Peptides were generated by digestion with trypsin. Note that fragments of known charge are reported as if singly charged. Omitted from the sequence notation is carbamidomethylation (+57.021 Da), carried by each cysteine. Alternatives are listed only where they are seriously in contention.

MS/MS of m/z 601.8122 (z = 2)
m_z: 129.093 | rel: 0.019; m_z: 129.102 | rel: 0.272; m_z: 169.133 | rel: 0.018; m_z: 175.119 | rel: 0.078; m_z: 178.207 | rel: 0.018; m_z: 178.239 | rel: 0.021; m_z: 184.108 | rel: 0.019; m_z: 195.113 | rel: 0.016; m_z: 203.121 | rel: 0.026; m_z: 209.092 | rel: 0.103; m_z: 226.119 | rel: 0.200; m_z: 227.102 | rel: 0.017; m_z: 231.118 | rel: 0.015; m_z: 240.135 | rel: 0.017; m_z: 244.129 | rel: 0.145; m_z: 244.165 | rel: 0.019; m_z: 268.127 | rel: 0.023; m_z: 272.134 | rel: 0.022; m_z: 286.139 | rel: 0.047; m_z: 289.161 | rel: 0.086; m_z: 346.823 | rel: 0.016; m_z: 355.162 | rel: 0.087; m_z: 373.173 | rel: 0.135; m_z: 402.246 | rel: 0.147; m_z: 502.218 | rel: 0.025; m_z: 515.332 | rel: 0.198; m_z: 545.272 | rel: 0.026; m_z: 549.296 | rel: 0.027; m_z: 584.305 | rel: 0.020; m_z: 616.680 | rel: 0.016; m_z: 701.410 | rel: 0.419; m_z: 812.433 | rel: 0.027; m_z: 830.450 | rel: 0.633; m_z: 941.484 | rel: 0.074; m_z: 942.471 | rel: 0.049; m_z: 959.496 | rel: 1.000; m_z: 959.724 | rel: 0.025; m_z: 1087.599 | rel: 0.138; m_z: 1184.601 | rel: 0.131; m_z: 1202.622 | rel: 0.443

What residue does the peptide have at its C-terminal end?
Arginine [R].

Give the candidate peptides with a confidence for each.
1. DKEEWLINR (confidence 99%)

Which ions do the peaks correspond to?
m/z 175.12: y1
m/z 289.16: y2
m/z 402.25: y3
m/z 515.33: y4
m/z 701.41: y5
m/z 830.45: y6
m/z 959.50: y7
m/z 1087.60: y8
m/z 244.13: b2
m/z 373.17: b3
m/z 502.22: b4
m/z 272.13: y2-17
m/z 812.43: y6-18
m/z 941.48: y7-18
m/z 942.47: y7-17
m/z 226.12: b2-18
m/z 227.10: b2-17
m/z 355.16: b3-18
m/z 1202.62: parent

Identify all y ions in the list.
y1, y2, y3, y4, y5, y6, y7 and y8.

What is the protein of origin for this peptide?
Uncharacterized protein LOC113495268 (LOC113495268, A0A7E5VN32, Trichoplusia ni), residues 310 to 318 (shared; other genes: 1).